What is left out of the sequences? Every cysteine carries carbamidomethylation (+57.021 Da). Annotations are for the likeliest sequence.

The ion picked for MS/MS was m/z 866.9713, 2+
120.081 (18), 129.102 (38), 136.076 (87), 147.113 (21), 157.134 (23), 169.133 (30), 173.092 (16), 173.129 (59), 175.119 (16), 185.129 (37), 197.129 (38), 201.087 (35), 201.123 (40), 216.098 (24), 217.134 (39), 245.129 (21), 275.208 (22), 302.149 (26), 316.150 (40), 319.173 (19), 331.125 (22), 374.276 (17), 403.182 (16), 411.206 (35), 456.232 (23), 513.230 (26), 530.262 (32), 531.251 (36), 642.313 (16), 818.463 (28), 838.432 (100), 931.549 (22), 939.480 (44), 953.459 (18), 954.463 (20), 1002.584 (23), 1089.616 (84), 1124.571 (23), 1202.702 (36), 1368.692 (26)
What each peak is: none
Interpretation: not identified
Measured neutral mass: 1731.928 Da

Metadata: Digested with trypsin. Instrument | Q Exactive.